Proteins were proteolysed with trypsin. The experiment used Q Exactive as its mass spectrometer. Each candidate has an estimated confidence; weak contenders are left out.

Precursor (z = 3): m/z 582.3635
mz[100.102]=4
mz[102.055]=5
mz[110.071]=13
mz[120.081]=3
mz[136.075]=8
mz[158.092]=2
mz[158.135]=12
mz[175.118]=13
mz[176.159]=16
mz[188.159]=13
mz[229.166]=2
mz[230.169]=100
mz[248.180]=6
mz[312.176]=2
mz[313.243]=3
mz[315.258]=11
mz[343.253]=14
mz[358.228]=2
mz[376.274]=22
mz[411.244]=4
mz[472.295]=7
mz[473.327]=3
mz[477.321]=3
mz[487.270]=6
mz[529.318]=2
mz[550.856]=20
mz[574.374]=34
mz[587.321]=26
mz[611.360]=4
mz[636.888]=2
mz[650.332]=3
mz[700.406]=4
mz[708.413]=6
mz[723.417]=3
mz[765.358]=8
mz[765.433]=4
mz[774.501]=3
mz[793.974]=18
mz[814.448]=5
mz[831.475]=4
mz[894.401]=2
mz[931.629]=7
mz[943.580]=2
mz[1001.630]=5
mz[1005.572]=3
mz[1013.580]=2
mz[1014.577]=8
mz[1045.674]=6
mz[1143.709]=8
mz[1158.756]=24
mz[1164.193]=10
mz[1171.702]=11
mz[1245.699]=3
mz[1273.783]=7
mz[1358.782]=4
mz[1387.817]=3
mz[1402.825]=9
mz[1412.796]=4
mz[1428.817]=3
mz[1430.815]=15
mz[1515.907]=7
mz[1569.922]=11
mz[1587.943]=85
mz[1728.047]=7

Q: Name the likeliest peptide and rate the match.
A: [+229.1629]-IEDLNK[+229.1629]PTK[+229.1629] - confident

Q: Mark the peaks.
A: 230.169 [cleaved tag]; 574.374 [y3]; 587.321 [b3]; 1158.756 [y6]; 376.274 [y1]; 343.253 [b1]; 315.258 [a1]; 1171.702 [b6]; 1402.825 [y8]; 1143.709 [a6]; 1273.783 [y7]; 472.295 [b2]; 931.629 [y4]; 1045.674 [y5]; 814.448 [b5]; 102.055 [immonium E]; 700.406 [b4]; 477.321 [y2]

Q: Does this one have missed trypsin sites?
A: None.

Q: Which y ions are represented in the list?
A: y1, y2, y3, y4, y5, y6, y7 and y8.

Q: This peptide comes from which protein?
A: Succinate dehydrogenase [ubiquinone] iron-sulfur subunit, mitochondrial (NEMVEDRAFT_v1g181975, A7RU24), residues 119 to 127.

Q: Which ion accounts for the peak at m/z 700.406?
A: The peak at m/z 700.406 is the ion b4, which here means the first 4 residues (IEDL), charge 1+.